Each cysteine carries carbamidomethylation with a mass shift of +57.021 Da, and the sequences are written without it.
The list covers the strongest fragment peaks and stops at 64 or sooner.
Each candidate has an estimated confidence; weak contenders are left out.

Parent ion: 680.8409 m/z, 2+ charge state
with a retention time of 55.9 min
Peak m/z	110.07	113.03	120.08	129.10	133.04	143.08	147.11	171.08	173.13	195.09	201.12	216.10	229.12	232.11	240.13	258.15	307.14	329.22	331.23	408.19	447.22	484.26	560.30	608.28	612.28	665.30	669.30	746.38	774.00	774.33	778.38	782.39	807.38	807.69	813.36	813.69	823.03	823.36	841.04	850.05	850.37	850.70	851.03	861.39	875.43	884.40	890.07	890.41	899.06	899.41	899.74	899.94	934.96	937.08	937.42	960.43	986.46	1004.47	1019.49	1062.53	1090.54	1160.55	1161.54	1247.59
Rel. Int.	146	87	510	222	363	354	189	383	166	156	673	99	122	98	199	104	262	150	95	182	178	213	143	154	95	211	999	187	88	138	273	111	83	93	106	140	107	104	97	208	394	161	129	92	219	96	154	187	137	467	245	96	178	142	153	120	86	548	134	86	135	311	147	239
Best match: LSGVEEWINGEK
Est. probability: 0.99
Elemental formula: C60H93N15O21
Monoisotopic mass: 1359.6670 Da
Mass error: +0.1 ppm
Intensity explained: 27%
Backbone bonds with an ion: 9 of 11
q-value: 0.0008
Precursor neutral mass: 1359.667 Da
Residues the ladder does not order: N9-E11
What each peak is:
- b2, 201.12
- y8, 1004.47
- y10, 1160.55
- y11, 1247.59
- y1-H2O, 129.10
- y7, 875.43
- b3-H2O, 240.13
- y1, 147.11
- y6, 746.38
- y4, 447.22
- a2, 173.13
- y5, 560.30
- b3, 258.15
- y8-H2O, 986.46

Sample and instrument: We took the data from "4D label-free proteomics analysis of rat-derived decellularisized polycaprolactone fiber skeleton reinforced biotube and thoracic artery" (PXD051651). The sample was obtained from Rattus norvegicus. The study profiles the proteins in two decellularized rat-derived scaffolds to judge their capacity to induce vascular regeneration as vascular grafts. It compares a decellularized polycaprolactone fiber skeleton reinforced biotube with decellularized thoracic artery using label-free proteomics. Conditions of this sample: material: decellularized polycaprolactone fiber reinforced biotube. Digestion of the proteins employed trypsin. Tandem mass spectra were obtained on Orbitrap Fusion by means of HCD fragmentation.